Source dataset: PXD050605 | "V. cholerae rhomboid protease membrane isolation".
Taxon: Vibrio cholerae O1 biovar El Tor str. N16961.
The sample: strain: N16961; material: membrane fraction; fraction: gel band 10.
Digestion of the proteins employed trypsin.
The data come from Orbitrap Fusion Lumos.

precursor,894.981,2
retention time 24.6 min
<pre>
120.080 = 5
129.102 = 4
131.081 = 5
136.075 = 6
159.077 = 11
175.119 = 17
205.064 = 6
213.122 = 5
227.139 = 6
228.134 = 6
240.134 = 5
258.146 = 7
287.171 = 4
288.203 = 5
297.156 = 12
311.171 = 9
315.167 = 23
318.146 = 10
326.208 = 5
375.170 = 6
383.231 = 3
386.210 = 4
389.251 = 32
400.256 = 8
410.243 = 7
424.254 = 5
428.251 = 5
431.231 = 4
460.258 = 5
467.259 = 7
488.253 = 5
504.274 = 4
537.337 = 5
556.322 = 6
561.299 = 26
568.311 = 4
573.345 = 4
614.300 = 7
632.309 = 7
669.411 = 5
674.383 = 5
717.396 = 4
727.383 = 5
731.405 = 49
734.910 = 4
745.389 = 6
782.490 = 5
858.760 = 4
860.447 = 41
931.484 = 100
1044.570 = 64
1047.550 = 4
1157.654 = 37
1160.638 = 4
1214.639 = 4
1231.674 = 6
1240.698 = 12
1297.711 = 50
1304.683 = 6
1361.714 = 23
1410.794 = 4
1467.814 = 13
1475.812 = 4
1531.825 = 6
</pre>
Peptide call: SAVGLGM(+15.99)LLAEGIGDTLR
Reliability: confident
Modifications: oxidation on M7 | Elemental formula: C76H133N21O26S | Theoretical neutral mass: 1787.9451 Da | Intensity explained: 85% | Protein: 4-hydroxy-3-methylbut-2-en-1-yl diphosphate synthase (flavodoxin) (ispG, Q9KTX1) | Position in protein: 220-237 | Measured neutral mass: 1787.947 Da | Stretches of unproven order: S1-A2
Peak identities:
<pre>
120.080 = 5 (unknown)
129.102 = 4 (unknown)
131.081 = 5 (a2)
136.075 = 6 (unknown)
159.077 = 11 (b2)
175.119 = 17 (y1)
205.064 = 6 (internal GM(+15.99))
213.122 = 5 (unknown)
227.139 = 6 (unknown)
228.134 = 6 (internal AVG)
240.134 = 5 (b3-H2O)
258.146 = 7 (b3)
287.171 = 4 (a4)
288.203 = 5 (y2)
297.156 = 12 (b4-H2O)
311.171 = 9 (unknown)
315.167 = 23 (b4)
318.146 = 10 (internal LGM(+15.99))
326.208 = 5 (unknown)
375.170 = 6 (internal GLGM(+15.99))
383.231 = 3 (unknown)
386.210 = 4 (unknown)
389.251 = 32 (y3)
400.256 = 8 (a5)
410.243 = 7 (b5-H2O)
424.254 = 5 (unknown)
428.251 = 5 (b5)
431.231 = 4 (internal LGM(+15.99)L)
460.258 = 5 (unknown)
467.259 = 7 (b6-H2O)
488.253 = 5 (unknown)
504.274 = 4 (y4)
537.337 = 5 (unknown)
556.322 = 6 (unknown)
561.299 = 26 (y5)
568.311 = 4 (b7-CH4SO)
573.345 = 4 (unknown)
614.300 = 7 (b7-H2O)
632.309 = 7 (b7)
669.411 = 5 (unknown)
674.383 = 5 (y6)
717.396 = 4 (a8)
727.383 = 5 (b8-H2O)
731.405 = 49 (y7)
734.910 = 4 (unknown)
745.389 = 6 (b8)
782.490 = 5 (unknown)
858.760 = 4 (unknown)
860.447 = 41 (y8)
931.484 = 100 (y9)
1044.570 = 64 (y10)
1047.550 = 4 (unknown)
1157.654 = 37 (y11)
1160.638 = 4 (unknown)
1214.639 = 4 (unknown)
1231.674 = 6 (unknown)
1240.698 = 12 (y12-CH4SO)
1297.711 = 50 (y13-CH4SO)
1304.683 = 6 (y12)
1361.714 = 23 (y13)
1410.794 = 4 (y14-CH4SO)
1467.814 = 13 (y15-CH4SO)
1475.812 = 4 (unknown)
1531.825 = 6 (y15)
</pre>